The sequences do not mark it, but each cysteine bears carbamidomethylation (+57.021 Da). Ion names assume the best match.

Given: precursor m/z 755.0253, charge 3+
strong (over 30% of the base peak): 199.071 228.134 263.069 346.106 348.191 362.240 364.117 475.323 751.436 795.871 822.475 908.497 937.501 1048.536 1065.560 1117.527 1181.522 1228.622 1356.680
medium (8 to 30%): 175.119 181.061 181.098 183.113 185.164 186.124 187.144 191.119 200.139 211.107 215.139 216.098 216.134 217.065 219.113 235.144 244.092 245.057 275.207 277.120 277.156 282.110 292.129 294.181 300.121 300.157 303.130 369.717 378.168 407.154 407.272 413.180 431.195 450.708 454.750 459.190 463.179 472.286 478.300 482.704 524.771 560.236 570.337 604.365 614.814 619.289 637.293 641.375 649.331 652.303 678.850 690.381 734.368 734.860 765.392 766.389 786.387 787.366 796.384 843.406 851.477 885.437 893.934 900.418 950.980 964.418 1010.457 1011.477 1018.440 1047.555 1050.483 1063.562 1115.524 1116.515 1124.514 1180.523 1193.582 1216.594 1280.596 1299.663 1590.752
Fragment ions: 275.207 = y2; 362.240 = y3; 475.323 = y4; 604.365 = y5; 751.436 = y6; 822.475 = y7; 937.501 = y8; 1065.560 = y9; 1228.622 = y10; 614.814 = y10++; 1299.663 = y11; 1356.680 = y12; 678.850 = y12++; 786.387 = y14++; 843.406 = y15++; 893.934 = y16++; 263.069 = b2; 364.117 = b3; 964.418 = b9; 1047.555 = y9-H2O; 1048.536 = y9-NH3; 524.771 = y9-NH3++; 734.368 = y13-NH3++; 199.071 = b2-CH4SO; 245.057 = b2-H2O; 300.121 = b3-CH4SO; 346.106 = b3-H2O; 459.190 = b4-H2O; 560.236 = b5-H2O; 187.144 = int TI-CO; 191.119 = int AF-CO; 215.139 = int TI; 216.098 = int TN; 216.134 = int SK; 219.113 = int AF; 244.092 = int QD; 277.120 = int FE; 292.129 = int YQ; 303.130 = int TNS; 407.154 = int YQD; 463.179 = int DAFE
Peptide call: M[Oxidation]DTITNSQGAYQDAFEISKK
Estimated probability: 99%
Other candidates: none
Mods: oxidation on M1
Monoisotopic mass: 2262.0474 Da
Mass error: +2.9 ppm
Bond coverage: 16 of 19
Species: Danio rerio
Residues whose order the peaks leave open: M1-D2, S7-Q8

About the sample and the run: The material is from Danio rerio. Experimental condition: material: whole brain homogenate. The peptides result from digestion with trypsin. Measured on Q Exactive.